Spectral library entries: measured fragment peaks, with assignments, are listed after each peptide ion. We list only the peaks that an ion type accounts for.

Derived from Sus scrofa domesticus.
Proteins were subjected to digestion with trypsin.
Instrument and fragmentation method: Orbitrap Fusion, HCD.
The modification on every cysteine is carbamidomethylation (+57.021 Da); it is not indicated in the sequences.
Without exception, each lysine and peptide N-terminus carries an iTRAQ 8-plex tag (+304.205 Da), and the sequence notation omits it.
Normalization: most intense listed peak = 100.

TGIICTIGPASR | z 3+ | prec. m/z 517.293
```text
127.087 7 <GP-CO internal>
133.043 18 <immonium C(cam)>
155.082 10 <GP internal>
158.093 10 <y1-NH3>
175.119 40 <y1>
215.624 6 <y4++>
226.118 6 <GPA internal>
245.122 12 <y2-NH3>
262.151 6 <y2>
333.189 7 <y3>
406.255 13 <b1>
413.214 8 <y4-NH3>
430.242 29 <y4>
445.267 17 <b2-H2O>
463.277 89 <b2>
470.237 16 <y5-NH3>
487.263 86 <y5>
548.367 43 <a3>
576.362 100 <b3>
600.351 27 <y6>
689.447 23 <b4>
701.396 29 <y7>
861.425 23 <y8>
932.516 6 <b6-H2O>
```
Reliability: 0.99

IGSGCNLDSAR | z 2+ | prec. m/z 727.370
```text
158.093 14 <y1-NH3>
175.119 59 <y1>
229.129 7 <y2-NH3>
246.158 9 <y2>
316.160 8 <y3-NH3>
333.189 100 <y3>
390.297 17 <a1>
418.292 64 <b1>
448.215 12 <y4>
475.315 10 <b2>
561.304 6 <y5>
562.341 6 <b3>
658.320 7 <y6-NH3>
675.339 6 <y6>
892.399 11 <y8>
893.433 12 <b6>
979.421 14 <y9>
1019.417 12 <y10-NH3>
1036.448 79 <y10>
1121.553 6 <b8>
```
Reliability: 0.99

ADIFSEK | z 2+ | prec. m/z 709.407
```text
348.251 4 <a1>
376.245 41 <b1>
451.313 33 <y1>
491.272 100 <b2>
576.362 7 <a3>
580.360 6 <y2>
604.357 29 <b3>
667.389 13 <y3>
700.391 4 <precursor-H2O++>
723.433 7 <a4>
751.424 14 <b4>
814.461 13 <y4>
820.446 7 <b5-H2O>
838.461 6 <b5>
927.540 9 <y5>
949.477 5 <b6-H2O>
967.499 10 <b6>
1042.573 7 <y6>
```
Reliability: 0.99